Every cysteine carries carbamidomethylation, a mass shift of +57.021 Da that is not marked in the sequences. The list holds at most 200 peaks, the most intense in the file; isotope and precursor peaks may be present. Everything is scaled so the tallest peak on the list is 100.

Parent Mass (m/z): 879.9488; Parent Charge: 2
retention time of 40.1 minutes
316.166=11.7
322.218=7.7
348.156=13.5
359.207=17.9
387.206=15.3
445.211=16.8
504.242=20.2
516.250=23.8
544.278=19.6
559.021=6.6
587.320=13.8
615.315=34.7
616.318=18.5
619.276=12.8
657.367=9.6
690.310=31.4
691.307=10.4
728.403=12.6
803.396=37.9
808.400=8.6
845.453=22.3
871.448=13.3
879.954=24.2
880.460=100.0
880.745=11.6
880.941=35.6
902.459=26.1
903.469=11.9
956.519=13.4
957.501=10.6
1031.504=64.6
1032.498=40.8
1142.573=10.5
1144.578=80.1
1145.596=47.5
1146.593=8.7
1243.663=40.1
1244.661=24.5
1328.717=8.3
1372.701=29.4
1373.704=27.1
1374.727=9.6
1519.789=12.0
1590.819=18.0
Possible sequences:
1. APAFEVIEVLADAEER [0.99]
Mods: none; Chemical formula: C78H123N19O27; Calculated monoisotopic mass: 1757.8836 Da; Share of listed intensity explained: 65%; Protein: Uncharacterized protein (MXAN_4055, Q1D540); Taxon: Myxococcus xanthus
Identified fragments:
* 316.166 = int(PAF)
* 348.156 = int(AFE)
* 387.206 = b4
* 445.211 = int(PAFE)
* 504.242 = y4
* 516.250 = b5
* 544.278 = int(PAFEV)
* 587.320 = a6
* 615.315 = b6
* 616.318 = b6 13C
* 619.276 = y5
* 657.367 = int(PAFEVI)
* 690.310 = y6
* 728.403 = b7
* 803.396 = y7
* 871.448 = p-NH3^2+
* 879.954 = p^2+
* 902.459 = y8
* 903.469 = y8 13C
* 956.519 = b9
* 1031.504 = y9
* 1144.578 = y10
* 1243.663 = y11
* 1244.661 = y11 13C
* 1372.701 = y12
* 1373.704 = y12 13C
* 1519.789 = y13
* 1590.819 = y14

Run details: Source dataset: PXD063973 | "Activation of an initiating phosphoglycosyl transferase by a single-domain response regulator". Sampled organism(s): Myxococcus xanthus DK 1622. Sample conditions: strain: DK1622 background; material: cells. Proteins were proteolysed with trypsin. These are HCD spectra acquired on Orbitrap Exploris 480.